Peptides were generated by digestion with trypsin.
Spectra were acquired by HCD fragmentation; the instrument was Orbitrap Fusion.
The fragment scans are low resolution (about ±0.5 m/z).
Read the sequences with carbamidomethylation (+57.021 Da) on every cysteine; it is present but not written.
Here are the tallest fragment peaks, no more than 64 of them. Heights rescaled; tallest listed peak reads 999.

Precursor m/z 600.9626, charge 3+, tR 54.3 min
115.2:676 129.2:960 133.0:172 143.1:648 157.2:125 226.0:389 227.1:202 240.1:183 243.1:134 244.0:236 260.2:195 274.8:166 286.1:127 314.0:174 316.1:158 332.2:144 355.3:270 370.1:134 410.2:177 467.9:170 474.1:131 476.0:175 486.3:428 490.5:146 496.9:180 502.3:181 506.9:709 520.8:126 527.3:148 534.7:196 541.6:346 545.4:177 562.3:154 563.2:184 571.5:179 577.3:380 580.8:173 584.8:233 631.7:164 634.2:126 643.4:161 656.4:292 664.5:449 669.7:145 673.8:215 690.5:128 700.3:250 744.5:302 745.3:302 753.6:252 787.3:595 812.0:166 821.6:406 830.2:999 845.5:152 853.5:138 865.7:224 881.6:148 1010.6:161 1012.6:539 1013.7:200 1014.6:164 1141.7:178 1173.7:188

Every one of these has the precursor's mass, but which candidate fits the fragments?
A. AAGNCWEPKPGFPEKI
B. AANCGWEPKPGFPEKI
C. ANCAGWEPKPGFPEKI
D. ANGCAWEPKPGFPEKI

A
Matched b and y ions stand at 18 for A, 16 for B, 14 for C and 16 for D.

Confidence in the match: 99%
Labelled peaks: 115.2 [a2+] | 143.1 [b2+] | 260.2 [y2+] | 314.0 [b4+] | 474.1 [b5+] | 486.3 [y4+] | 496.9 [y12+++] | 506.9 [y9++] | 571.5 [y10++] | 577.3 [y15+++] | 584.8 [b11++] | 664.5 [y11++] | 690.5 [y6+] | 744.5 [y12++] | 787.3 [y7+] | 830.2 [y14++] | 865.7 [y15++] | 1012.6 [y9+] | 1013.7 [y9+ isotope] | 1141.7 [y10+]